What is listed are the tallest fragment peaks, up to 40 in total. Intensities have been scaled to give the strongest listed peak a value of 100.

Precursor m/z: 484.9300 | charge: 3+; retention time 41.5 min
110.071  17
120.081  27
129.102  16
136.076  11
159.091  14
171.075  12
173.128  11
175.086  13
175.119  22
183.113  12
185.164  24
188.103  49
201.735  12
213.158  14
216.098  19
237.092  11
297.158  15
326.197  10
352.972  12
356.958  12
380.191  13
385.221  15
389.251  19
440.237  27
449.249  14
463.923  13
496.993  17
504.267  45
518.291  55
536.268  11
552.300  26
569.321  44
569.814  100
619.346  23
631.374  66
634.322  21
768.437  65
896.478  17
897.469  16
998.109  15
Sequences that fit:
- NTVLQQ(+0.98)HLETLR | medium
- NTVLQ(+0.98)QHLETLR | very low
Positional isomers that this scan does not fully resolve.
Protein: High mobility group protein 20A (HMG20A, Q9NP66); Residues: 278-289; Species: Homo sapiens; Precursor neutral mass: 1451.768 Da
Ions assigned for the leading candidate: immonium H = 110.07, y1 = 175.12, internal-VL-CO = 185.16, a2 = 188.10, internal-VL = 213.16, b2 = 216.10, b3-H2O = 297.16, internal-Q(+0.98)HL = 380.19, y3 = 389.25, y7-H2O++ = 440.24, y7++ = 449.25, y8-H2O++ = 504.27, y4 = 518.29, y9++ = 569.81, y10++ = 619.35, y5 = 631.37, y6 = 768.44, y7 = 897.47

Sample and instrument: Sampled organism(s): Homo sapiens. Peptides were produced with trypsin as the protease. Ion dissociation was performed by HCD.